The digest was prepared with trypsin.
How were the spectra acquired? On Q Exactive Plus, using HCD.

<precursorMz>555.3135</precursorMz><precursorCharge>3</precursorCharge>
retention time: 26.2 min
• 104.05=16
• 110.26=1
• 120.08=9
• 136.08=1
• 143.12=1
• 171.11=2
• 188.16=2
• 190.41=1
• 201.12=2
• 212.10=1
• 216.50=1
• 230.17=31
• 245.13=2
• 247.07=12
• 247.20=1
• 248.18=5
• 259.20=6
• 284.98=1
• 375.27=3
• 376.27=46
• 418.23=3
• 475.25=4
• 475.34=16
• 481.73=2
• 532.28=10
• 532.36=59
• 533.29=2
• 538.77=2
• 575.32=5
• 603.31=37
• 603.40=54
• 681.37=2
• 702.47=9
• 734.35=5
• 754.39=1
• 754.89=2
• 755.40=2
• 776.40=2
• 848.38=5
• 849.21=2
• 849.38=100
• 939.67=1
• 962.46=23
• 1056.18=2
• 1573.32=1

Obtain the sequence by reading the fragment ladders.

The neutral mass is 1662.919 Da for the 3+ precursor at m/z 555.3135.

From the C-terminus, the y series, with water plus one proton (19.018) as its origin:
y1 376.27: +357.25 = K(+229.16)
y2 475.34: +99.07 = V
y3 532.36: +57.02 = G
y4 603.40: +71.04 = A
y5 702.47: +99.07 = V
The gap from the last y ion to the whole peptide (MH+) is 961.46, which corresponds to a stretch that the mass alone does not identify

b series, read from the N-terminus, beginning at a proton (1.007):
b2 418.23: +417.22 = a mass that would fit G + M, or S + T, after taking off the terminal +229.16
b3 475.25: +57.02 = G
b4 532.28: +57.03 = G
b5 603.31: +71.03 = A
b6 734.35: +131.04 = M
b7 849.38: +115.03 = D
b8 962.46: +113.08 = L/I

Partial sequence: [gap 417.22]GGAMDLVAGVK[TMT6plex]. I and L are not distinguished.

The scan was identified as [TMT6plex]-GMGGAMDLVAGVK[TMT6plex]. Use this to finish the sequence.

417.22 = [TMT6plex]-GM (calculated 417.225)
The peptide's calculated mass is 1662.920 Da.

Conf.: confident, 99%
Ion assignments: M immonium (104.05), internal VA-CO (143.12), internal VA (171.11), whole tag (230.17), internal MD (247.07), a1 (259.20), y1 (376.27), b2 (418.23), b3 (475.25), y2 (475.34), b4 (532.28), y3 (532.36), a5 (575.32), b5 (603.31), y4 (603.40), y5 (702.47), b6 (734.35), b7 (849.38), b8 (962.46)